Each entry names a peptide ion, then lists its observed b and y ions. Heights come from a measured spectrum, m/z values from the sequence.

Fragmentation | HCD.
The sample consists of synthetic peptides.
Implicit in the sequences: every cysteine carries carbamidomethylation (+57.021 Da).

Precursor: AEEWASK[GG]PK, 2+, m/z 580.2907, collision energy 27
644.37 / 100 (y5)
830.45 / 79 (y6)
201.09 / 73 (b2)
573.34 / 62 (y4)
959.49 / 57 (y7)
330.13 / 47 (b3)
244.17 / 36 (y2)
486.30 / 15 (y3)
516.21 / 14 (b4)
587.25 / 14 (b5)
480.25 / 10 (y7^2)
916.42 / 8 (b7)
415.73 / 6 (y6^2)
147.11 / 4 (y1)
544.77 / 3 (y8^2)
674.28 / 3 (b6)
322.69 / 1 (y5^2)
1088.54 / 1 (y8)

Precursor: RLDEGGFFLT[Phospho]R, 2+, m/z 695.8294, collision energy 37
385.22 / 100 (b3)
775.37 / 75 (b7)
922.44 / 73 (b8)
175.12 / 61 (y1)
628.30 / 29 (b6)
514.26 / 27 (b4)
1035.53 / 23 (b9)
1006.44 / 9 (y8)
571.28 / 8 (b5)
270.19 / 7 (b2)

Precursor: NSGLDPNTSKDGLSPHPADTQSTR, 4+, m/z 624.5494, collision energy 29
670.33 / 100 (y19^3)
765.37 / 51 (y22^3)
708.67 / 41 (y20^3)
875.42 / 30 (y8)
202.08 / 21 (b2)
438.21 / 17 (y8^2)
794.38 / 14 (y23^3)
746.36 / 12 (y21^3)
598.79 / 9 (y11^2)
683.84 / 9 (y13^2)
741.35 / 9 (y14^2)
259.10 / 7 (b3)
555.27 / 7 (y10^2)
592.30 / 6 (y5)
1004.99 / 6 (y19^2)
805.40 / 5 (y15^2)
848.92 / 5 (y16^2)
707.33 / 4 (y6)
899.44 / 4 (y17^2)
506.74 / 3 (y9^2)
637.98 / 3 (y18^3)
742.35 / 3 (b15^2)
778.37 / 3 (y7)
372.19 / 2 (b4)
487.21 / 2 (b5)
566.28 / 2 (y16^3)
599.96 / 2 (y17^3)
1012.48 / 2 (y9)
1109.53 / 2 (y10)
175.12 / 1 (y1)
537.27 / 1 (y15^3)
740.68 / 1 (b22^3)
956.46 / 1 (y18^2)
1062.50 / 1 (y20^2)